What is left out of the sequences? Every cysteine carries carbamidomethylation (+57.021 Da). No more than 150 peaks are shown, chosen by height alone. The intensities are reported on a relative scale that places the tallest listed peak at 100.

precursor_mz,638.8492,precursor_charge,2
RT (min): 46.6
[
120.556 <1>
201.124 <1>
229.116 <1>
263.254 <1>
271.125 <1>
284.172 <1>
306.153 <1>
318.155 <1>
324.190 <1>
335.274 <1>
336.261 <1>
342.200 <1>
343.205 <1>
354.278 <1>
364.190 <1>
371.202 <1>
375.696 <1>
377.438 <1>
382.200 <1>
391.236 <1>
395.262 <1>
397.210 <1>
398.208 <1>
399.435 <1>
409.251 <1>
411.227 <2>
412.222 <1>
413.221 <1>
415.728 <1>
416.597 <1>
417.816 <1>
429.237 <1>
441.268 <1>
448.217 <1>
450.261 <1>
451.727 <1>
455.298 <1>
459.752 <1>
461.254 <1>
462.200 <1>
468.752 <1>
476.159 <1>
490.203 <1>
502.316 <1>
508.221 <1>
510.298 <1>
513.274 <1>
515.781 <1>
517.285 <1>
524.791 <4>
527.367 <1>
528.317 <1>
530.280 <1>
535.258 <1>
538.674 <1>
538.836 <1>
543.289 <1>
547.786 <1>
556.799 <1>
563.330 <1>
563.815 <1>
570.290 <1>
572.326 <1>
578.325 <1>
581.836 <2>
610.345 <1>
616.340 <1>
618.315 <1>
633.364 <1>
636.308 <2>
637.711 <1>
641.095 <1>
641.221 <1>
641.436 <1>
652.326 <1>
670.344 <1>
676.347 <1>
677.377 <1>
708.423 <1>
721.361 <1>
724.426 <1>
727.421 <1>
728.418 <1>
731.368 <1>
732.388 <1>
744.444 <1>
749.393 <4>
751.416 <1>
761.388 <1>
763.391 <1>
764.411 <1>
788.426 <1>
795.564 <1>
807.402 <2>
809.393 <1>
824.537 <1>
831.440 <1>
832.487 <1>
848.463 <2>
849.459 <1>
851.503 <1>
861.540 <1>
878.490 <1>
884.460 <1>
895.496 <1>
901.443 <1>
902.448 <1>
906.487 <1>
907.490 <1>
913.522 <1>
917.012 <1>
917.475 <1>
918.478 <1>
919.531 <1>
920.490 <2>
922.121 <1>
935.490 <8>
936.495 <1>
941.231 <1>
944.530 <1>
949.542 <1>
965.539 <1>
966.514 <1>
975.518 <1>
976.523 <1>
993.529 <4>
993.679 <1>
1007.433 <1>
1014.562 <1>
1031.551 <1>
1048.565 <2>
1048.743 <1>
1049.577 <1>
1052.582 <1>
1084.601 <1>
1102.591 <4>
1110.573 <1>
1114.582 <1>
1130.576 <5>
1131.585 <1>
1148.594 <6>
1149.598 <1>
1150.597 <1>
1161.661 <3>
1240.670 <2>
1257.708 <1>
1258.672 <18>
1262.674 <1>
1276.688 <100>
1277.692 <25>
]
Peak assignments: none
Best hit: no peptide assigned
Precursor neutral mass: 1275.684 Da

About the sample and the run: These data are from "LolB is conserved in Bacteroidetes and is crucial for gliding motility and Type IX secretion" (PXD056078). Species: Flavobacterium johnsoniae. Proteins were digested with trypsin. Analysis was carried out on timsTOF Pro.